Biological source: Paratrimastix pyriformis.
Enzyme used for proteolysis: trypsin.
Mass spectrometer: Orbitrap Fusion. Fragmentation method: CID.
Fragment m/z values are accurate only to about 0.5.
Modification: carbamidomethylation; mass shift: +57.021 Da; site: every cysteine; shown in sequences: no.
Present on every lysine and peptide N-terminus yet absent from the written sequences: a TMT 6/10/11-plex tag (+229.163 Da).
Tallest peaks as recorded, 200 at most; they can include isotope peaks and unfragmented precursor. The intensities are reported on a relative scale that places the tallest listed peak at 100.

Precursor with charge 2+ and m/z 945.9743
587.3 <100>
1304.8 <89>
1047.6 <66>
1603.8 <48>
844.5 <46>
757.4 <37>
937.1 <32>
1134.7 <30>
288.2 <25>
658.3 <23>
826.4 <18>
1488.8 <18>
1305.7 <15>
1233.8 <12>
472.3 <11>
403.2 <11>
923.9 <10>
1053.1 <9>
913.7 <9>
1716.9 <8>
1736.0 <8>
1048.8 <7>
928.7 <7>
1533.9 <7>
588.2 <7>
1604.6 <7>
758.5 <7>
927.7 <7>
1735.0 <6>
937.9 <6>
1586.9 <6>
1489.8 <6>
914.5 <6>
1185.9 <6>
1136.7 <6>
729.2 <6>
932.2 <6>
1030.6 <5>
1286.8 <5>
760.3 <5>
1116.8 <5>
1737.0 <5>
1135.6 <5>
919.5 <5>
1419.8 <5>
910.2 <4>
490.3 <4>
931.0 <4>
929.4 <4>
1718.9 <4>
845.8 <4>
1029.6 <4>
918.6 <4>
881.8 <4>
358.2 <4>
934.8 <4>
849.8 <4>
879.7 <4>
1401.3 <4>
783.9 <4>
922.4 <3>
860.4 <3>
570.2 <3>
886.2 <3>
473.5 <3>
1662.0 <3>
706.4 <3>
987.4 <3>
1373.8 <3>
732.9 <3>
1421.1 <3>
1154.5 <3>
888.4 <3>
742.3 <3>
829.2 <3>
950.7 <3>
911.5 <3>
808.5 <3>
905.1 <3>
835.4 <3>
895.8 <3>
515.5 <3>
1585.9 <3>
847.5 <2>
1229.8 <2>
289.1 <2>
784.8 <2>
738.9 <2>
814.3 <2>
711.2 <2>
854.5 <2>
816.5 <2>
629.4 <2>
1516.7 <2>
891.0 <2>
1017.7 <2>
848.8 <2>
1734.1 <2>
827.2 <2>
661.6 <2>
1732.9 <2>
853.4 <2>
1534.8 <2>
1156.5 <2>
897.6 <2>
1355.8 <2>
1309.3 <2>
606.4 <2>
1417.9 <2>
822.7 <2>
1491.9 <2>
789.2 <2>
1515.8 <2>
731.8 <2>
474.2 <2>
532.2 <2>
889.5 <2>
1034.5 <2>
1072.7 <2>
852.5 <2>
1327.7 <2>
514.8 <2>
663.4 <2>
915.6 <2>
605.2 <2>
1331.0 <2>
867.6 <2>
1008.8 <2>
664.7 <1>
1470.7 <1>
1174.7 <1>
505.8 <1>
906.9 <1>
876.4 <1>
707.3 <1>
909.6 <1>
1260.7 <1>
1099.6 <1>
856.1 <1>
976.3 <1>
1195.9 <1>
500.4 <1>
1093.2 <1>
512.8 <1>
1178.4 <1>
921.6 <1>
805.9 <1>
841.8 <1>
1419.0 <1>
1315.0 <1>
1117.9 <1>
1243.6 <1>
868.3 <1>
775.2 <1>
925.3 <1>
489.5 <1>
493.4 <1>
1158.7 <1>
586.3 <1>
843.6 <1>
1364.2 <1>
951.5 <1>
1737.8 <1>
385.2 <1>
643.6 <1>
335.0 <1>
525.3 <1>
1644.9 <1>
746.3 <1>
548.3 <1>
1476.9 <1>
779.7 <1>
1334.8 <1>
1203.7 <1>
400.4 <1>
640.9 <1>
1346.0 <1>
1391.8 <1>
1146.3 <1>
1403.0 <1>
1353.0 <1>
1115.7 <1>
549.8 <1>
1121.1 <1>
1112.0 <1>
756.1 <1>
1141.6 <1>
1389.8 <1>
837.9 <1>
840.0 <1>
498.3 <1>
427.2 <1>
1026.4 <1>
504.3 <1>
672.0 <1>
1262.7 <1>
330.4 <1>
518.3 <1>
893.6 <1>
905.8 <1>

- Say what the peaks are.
  288.2 y(2) +LR | 403.2 y(3) +D | 706.4 y(6) +TSD | 853.4 y(7) +F | 950.7 y(8) +P | 1047.6 y(9) +P | 1134.7 y(10) +S | 1233.8 y(11) +V | 1304.8 y(12) +A | 1419.8 y(13) +D | 1533.9 y(14) +N | 358.2 b(1) +Q | 472.3 b(2) +N | 587.3 b(3) +D | 658.3 b(4) +A | 757.4 b(5) +V | 844.5 b(6) +S | 1185.9 b(9) +PPF | 1373.8 b(11) +TS | 1488.8 b(12) +D | 1603.8 b(13) +D | 1716.9 b(14) +L | 835.4 y(7)-18 | 1029.6 y(9)-18 | 1030.6 y(9)-17 | 1516.7 y(14)-17 | 570.2 b(3)-17 | 826.4 b(6)-18 | 1585.9 b(13)-18 | 1586.9 b(13)-17 | 816.5 a(6) | 937.1 precursor-18(2+) | 588.2 b(3) M+1 | 707.3 y(6) M+1 | 758.5 b(5) M+1 | 827.2 b(6)-18 M+1 | 951.5 y(8) M+1 | 1135.6 y(10) M+1 | 1305.7 y(12) M+1 | 1489.8 b(12) M+1 | 1534.8 y(14) M+1

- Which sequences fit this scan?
  QNDAVSPPFTSDDLR [confident]

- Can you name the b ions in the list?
  b1, b2, b3, b4, b5, b6, b9, b11, b12, b13 and b14.

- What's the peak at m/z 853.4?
  That peak, m/z 853.4, is y(7): the last 7 residues (FTSDDLR), charge 1+.